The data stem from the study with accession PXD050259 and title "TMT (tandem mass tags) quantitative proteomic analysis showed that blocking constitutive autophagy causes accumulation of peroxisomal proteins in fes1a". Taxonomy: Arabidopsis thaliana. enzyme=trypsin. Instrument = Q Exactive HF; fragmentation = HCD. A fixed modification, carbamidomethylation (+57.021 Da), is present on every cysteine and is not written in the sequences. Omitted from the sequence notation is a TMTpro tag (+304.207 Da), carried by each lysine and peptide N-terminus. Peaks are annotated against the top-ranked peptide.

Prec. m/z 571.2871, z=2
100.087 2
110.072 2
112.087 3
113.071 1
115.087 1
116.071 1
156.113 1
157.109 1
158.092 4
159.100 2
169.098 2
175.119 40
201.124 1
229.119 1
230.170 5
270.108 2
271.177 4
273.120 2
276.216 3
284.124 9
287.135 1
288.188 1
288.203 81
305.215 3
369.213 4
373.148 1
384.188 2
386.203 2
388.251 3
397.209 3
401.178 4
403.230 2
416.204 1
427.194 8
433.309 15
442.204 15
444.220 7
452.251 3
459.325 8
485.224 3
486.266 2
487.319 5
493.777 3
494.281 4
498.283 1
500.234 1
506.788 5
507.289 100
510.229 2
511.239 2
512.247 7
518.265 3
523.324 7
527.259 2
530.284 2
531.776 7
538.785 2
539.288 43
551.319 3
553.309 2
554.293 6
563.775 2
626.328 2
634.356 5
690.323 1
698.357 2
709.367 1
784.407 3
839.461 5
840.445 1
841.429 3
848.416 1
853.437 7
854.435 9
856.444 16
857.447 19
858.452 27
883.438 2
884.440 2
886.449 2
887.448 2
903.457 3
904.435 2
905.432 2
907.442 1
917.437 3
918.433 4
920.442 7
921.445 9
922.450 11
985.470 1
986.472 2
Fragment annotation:
prec-CH4SO^2+	539.288
y1	175.119
y4-NH3	427.194
y4	444.220
a2	523.324
b3-CH4SO	634.356
b2-CH4SO	487.319
y1-NH3	158.092
immonium R-NH3	112.087
b6-CH4SO	903.457
b1	452.251
b2	551.319
whole tag	305.215
y6-CH4SO	626.328
y5-CH4SO	527.259
b3	698.357
y2-NH3	273.120
y1-H2O	157.109
y6	690.323
Best match: M(+15.99)VM(+15.99)PGDR (confidence 0.90)
Mods: oxidation on M1 and oxidation on M3; Theoretical neutral mass: 1140.5592 Da; Bonds covered: 4 of 6; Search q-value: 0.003; Stretches of unproven order: P4-D6